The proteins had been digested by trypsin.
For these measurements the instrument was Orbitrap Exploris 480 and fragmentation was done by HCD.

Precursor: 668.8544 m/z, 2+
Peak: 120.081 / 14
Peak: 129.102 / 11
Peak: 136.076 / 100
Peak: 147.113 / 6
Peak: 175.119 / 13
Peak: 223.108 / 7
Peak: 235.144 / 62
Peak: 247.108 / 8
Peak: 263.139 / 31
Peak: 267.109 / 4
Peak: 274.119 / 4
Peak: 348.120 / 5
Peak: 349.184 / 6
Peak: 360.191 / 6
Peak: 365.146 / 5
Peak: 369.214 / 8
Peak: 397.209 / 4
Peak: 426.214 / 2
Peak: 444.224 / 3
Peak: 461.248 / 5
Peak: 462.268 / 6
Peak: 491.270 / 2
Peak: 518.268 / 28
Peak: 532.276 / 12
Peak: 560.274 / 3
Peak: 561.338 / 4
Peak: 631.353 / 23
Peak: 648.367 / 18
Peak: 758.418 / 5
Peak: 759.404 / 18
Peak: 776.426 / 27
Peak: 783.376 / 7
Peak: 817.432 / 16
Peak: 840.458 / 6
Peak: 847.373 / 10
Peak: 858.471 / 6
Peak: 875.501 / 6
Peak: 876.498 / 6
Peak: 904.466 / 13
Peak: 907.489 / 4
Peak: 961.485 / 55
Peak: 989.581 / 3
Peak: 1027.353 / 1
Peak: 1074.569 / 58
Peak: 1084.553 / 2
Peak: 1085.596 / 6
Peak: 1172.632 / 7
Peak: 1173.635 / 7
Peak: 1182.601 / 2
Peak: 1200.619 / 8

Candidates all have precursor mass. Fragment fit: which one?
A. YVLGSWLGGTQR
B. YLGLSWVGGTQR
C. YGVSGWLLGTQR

The answer is A.

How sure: confident, 99%
Annotation: 136.076 -> imm. Y, 175.119 -> y1, 235.144 -> a2, 263.139 -> b2, 274.119 -> int. SW, 444.224 -> y4-NH3, 461.248 -> y4, 518.268 -> y5, 631.353 -> y6, 817.432 -> y7, 904.466 -> y8, 961.485 -> y9, 1074.569 -> y10, 1173.635 -> y11